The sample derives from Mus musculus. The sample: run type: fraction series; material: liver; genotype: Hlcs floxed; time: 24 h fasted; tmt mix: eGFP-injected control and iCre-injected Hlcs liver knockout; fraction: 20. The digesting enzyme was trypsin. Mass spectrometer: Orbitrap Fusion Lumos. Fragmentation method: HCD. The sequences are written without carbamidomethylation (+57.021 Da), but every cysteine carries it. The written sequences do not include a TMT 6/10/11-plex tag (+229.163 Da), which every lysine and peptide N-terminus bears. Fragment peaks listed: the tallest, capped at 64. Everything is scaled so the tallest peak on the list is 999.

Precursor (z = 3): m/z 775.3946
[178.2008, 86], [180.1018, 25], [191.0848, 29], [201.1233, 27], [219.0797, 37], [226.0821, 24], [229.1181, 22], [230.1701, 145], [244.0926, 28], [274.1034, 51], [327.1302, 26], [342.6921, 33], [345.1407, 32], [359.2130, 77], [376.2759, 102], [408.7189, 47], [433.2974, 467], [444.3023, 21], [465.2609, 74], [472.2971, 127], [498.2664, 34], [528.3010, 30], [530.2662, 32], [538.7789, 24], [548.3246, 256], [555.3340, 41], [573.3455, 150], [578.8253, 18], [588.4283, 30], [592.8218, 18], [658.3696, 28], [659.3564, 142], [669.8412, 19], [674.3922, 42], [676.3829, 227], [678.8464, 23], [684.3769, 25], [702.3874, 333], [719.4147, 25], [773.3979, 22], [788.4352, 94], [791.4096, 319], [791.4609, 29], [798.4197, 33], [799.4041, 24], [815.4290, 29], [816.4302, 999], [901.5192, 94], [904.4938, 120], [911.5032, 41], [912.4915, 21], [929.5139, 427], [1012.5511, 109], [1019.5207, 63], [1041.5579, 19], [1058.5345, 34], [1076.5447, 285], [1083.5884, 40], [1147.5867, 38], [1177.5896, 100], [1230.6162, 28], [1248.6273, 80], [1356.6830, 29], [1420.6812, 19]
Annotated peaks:
376.28 y1 +K
433.30 y2 +G
548.32 y3 +D
676.38 y4 +Q
791.41 y5 +D
904.49 y6 +L
1019.52 y7 +D
538.78 y8²⁺ +G
1177.59 y9 +T
359.21 b1 +E
472.30 b2 +I
573.35 b3 +T
702.39 b4 +E
816.43 b5 +N
929.51 b6 +L
1076.54 b7 +M[+15.9949]
1147.59 b8 +A
1248.63 b9 +T
1420.68 b11 +GD
658.37 y4-H2O
659.36 y4-NH3
773.40 y5-H2O
530.27 y8-NH3²⁺
555.33 b3-H2O
684.38 b4-H2O
798.42 b5-H2O
799.40 b5-NH3
911.50 b6-H2O
912.49 b6-NH3
1012.55 b7-CH4SO
1058.53 b7-H2O
1083.59 b8-CH4SO
1230.62 b9-H2O
1356.68 b11-CH4SO
444.30 a2
674.39 a4
788.44 a5
901.52 a6
191.08 internal-M[+15.9949]A-CO
201.12 internal-DL-CO
219.08 internal-M[+15.9949]A
226.08 internal-EN-H2O
229.12 internal-DL
244.09 internal-EN
274.10 internal-TGD
327.13 internal-TEN-H2O
345.14 internal-TEN
230.17 tag ion
Proposed peptide: EITENLM[+15.9949]ATGDLDQDGK
Confidence in the match: firm
Monoisotopic mass: 2323.1619 Da | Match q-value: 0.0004 | Species: Mus musculus | Neutral mass: 2323.162 Da | Residues whose order the peaks leave open: none